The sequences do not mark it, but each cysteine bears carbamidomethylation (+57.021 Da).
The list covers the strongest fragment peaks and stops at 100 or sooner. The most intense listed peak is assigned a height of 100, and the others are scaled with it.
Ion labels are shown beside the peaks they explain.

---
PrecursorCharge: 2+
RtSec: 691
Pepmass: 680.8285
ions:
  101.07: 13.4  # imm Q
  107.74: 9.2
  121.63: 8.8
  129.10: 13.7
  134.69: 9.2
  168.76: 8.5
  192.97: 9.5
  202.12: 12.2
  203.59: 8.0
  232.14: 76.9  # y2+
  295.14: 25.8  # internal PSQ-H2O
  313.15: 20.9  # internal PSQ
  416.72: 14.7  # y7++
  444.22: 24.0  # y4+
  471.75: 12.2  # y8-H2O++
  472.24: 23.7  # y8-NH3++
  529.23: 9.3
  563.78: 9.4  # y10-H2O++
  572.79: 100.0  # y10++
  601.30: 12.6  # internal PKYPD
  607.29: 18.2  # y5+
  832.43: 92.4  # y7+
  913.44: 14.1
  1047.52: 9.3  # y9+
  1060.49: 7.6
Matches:
- TDPSQPKYPDGR - secure
PTMs: none
Molecular formula: C58H89N17O21
Theoretical neutral mass: 1359.6419 Da
Mass error: +0.4 ppm
Matched intensity: 80%
Backbone bonds with an ion: 6 of 11
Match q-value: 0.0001
Species: Aspergillus brasiliensis
Measured neutral mass: 1359.642 Da

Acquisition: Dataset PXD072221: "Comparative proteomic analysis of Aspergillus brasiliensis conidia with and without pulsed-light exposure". Sample species: Aspergillus brasiliensis CBS 101740. Sample conditions: strain: CBS 101740; material: conidia; treatment: untreated control; dose: 0 J/cm2. Digested with trypsin. Instrument for these spectra: Q Exactive HF.